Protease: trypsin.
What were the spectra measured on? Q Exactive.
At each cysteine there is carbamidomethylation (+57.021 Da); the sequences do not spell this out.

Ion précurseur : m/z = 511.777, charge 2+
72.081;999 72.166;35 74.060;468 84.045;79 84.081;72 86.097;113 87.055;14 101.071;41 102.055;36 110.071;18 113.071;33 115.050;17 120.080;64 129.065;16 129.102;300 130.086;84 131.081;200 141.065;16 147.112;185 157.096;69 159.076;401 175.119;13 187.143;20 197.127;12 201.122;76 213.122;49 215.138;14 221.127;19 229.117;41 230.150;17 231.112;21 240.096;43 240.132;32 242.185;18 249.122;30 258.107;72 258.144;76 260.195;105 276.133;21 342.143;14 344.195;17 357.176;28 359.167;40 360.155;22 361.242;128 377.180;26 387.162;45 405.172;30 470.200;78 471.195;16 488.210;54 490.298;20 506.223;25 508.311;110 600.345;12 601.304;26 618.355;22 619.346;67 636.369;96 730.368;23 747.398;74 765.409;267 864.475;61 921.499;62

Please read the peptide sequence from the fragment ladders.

Precursor m/z = 511.777, charge = 2+, neutral mass = 1021.539 Da.

y ladder as read from the C-terminus, with water plus a proton (19.018) as the base:
y1 147.112: +128.094 = K
y2 260.195: +113.083 = L/I
y3 361.242: +101.047 = T
y4 508.311: +147.069 = F
y5 636.369: +128.058 = Q
y6 765.409: +129.040 = E
y7 864.475: +99.066 = V
y8 921.499: +57.024 = G
Beyond the last y ion, up to the whole peptide (MH+): 101.05 = T

Series: b; read from: N-terminus; start: a proton (1.007):
b2 159.076: +158.069 = a gap that may be A + S, or G + T (this step gives no order)
b3 258.144: +99.068 = V

The peptide in the match is TGVEQFTLK, at 1021.544 Da by calculation. Note that the steps do not separate L from I.

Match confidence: near certain
Peak identities: 72.081 = imm(V), 74.060 = a1, 84.045 = imm(E-H2O), 84.081 = imm(K-NH3), 86.097 = imm(L/I), 101.071 = imm(Q), 102.055 = imm(E), 120.080 = imm(F), 129.102 = y1-H2O, 130.086 = y1-NH3, 131.081 = a2, 141.065 = b2-H2O, 147.112 = y1, 157.096 = internal GV, 159.076 = b2, 187.143 = internal TL-CO, 197.127 = internal TL-H2O, 201.122 = internal VE-CO, 215.138 = internal TL, 221.127 = internal FT-CO, 229.117 = internal VE, 230.150 = a3, 231.112 = internal FT-H2O, 240.096 = internal EQ-H2O, 240.132 = b3-H2O, 242.185 = y2-H2O, 249.122 = internal FT, 258.107 = internal EQ, 258.144 = b3, 260.195 = y2, 276.133 = internal QF, 357.176 = internal VEQ, 359.167 = internal QFT-H2O, 361.242 = y3, 377.180 = internal QFT, 387.162 = internal EQF-H2O, 405.172 = internal EQF, 490.298 = y4-H2O, 506.223 = internal EQFT, 508.311 = y4, 618.355 = y5-H2O, 619.346 = y5-NH3, 636.369 = y5, 747.398 = y6-H2O, 765.409 = y6, 864.475 = y7, 921.499 = y8